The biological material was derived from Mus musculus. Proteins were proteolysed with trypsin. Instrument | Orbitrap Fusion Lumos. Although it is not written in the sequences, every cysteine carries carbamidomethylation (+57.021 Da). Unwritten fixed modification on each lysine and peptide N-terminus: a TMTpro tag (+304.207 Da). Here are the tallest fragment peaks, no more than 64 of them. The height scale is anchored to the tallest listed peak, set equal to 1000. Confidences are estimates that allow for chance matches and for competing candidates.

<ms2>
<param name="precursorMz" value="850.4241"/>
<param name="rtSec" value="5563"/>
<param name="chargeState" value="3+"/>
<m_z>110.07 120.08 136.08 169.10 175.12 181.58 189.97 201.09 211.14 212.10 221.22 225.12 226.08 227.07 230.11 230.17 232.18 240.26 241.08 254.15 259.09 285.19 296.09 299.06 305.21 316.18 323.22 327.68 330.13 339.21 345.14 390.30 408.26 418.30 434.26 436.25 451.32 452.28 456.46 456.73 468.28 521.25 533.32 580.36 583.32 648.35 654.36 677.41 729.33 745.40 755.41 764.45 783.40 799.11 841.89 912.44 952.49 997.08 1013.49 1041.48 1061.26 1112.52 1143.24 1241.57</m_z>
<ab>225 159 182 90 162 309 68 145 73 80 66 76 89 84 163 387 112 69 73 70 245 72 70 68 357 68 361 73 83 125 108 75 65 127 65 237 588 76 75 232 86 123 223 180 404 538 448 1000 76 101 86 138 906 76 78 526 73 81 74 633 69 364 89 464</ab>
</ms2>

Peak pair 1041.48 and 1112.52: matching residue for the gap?
gap=71.04; residue=alanine (A); residue mass=71.04

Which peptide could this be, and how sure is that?
MFAEEEAELTQDSSPEK
Certainty: very strong

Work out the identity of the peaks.
120.08 immonium F | 201.09 int AE | 212.10 int TQ-H2O | 230.11 int TQ | 241.08 int EE-H2O | 259.09 int EE | 305.21 tag ion | 330.13 int AEE | 339.21 y(3)++ | 345.14 int TQD | 408.26 a(1)+ | 436.25 b(1)+ | 451.32 y(1)+ | 580.36 y(2)+ | 583.32 b(2)+ | 654.36 b(3)+ | 677.41 y(3)+ | 755.41 a(4)+ | 764.45 y(4)+ | 783.40 b(4)+ | 912.44 b(5)+ | 1013.49 a(6)+ | 1041.48 b(6)+ | 1112.52 b(7)+ | 1241.57 b(8)+